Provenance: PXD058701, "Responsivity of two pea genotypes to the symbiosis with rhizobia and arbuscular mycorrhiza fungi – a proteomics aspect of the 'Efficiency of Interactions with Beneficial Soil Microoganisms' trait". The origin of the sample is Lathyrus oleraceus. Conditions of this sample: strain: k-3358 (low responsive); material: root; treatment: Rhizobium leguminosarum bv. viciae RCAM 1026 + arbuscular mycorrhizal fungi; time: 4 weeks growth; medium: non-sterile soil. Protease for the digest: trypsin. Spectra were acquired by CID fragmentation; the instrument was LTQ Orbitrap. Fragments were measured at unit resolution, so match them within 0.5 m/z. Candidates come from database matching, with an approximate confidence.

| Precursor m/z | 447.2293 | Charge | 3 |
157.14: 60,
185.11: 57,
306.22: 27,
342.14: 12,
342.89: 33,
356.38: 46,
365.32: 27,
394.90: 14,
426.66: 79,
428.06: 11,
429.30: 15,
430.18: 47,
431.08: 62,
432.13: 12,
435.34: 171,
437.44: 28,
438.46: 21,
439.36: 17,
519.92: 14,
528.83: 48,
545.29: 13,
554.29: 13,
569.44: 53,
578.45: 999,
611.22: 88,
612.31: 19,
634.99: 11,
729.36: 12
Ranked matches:
1. AIVKDTTGDYEK | 0.99
Mods: none; Mass error: -0.5 ppm; Matched intensity: 68%; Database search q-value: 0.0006; Protein match: Annexin (KIW84_022274, A0A9D4YC37); Taxon: Pisum sativum; Residues the ladder does not order: A1-I2, K4-T7, G8-K12
Peak assignments:
mz,ion
157.14,a2
185.11,b2
365.32,b7^2
528.83,y9^2
569.44,y10-18^2
578.45,y10^2
611.22,y5
612.31,y5 isotope
729.36,b7